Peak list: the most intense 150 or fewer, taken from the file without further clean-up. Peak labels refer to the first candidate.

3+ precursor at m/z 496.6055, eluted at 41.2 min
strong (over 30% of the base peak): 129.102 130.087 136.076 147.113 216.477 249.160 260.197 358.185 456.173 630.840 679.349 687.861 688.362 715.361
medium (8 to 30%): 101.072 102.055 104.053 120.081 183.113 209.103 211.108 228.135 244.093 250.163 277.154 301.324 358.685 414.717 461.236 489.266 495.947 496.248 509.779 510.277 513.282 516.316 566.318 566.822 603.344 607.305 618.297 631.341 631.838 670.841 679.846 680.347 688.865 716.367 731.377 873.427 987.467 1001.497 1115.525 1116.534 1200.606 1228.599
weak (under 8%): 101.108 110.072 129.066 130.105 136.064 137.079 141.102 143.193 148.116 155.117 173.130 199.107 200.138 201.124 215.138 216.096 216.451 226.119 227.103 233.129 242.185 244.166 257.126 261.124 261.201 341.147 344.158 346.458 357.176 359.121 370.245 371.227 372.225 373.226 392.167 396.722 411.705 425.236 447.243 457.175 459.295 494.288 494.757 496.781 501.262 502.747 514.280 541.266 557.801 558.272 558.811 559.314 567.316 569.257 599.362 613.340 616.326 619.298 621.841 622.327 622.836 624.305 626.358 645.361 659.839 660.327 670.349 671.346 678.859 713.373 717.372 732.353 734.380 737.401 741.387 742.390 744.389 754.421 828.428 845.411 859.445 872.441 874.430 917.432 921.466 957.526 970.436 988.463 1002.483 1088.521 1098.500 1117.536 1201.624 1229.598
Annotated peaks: 147.113 -> y1; 260.197 -> y2; 459.295 -> y4; 516.316 -> y5; 603.344 -> y6; 734.380 -> y7; 509.779 -> y9++; 566.318 -> y10++; 630.840 -> y11++; 687.861 -> y12++; 228.135 -> b2; 357.176 -> b3; 626.358 -> b5; 754.421 -> b6; 1228.599 -> b11; 129.102 -> y1-H2O; 130.087 -> y1-NH3; 242.185 -> y2-H2O; 370.245 -> y3-H2O; 371.227 -> y3-NH3; 845.411 -> y8-NH3; 501.262 -> y9-NH3++; 557.801 -> y10-NH3++; 621.841 -> y11-H2O++; 622.327 -> y11-NH3++; 678.859 -> y12-H2O++; 679.349 -> y12-NH3++; 211.108 -> b2-NH3; 737.401 -> b6-NH3; 200.138 -> a2; 216.096 -> int. SGA; 257.126 -> int. GAQ; 344.158 -> int. SGAQ; 101.072 -> Imm-Q; 101.108 -> Imm-K; 102.055 -> Imm-E; 104.053 -> Imm-M; 130.105 -> y1-H2O 13C; 148.116 -> y1 13C; 261.201 -> y2 13C; 510.277 -> y9++ 13C; 566.822 -> y10++ 13C; 631.341 -> y11++ 13C; 631.838 -> y11++ 13C2; 679.846 -> y12-NH3++ 13C; 680.347 -> y12-NH3++ 13C2; 688.362 -> y12++ 13C; 688.865 -> y12++ 13C2; 1229.598 -> b11 13C
Match: INEIRQMSGAQIK
Chance of being right: 0.99
Modifications: none; Elemental formula: C62H110N20O20S; Calculated mass: 1486.7926 Da; Intensity explained: 44%; Bonds covered: 11 of 12; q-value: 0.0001; Order not fixed by the main ion series: A10-Q11

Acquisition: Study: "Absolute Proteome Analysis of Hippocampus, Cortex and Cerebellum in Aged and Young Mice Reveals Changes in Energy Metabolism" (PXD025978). The analysed material came from Mus musculus. Protein cleavage by trypsin. Acquisition: HCD on Q Exactive HF.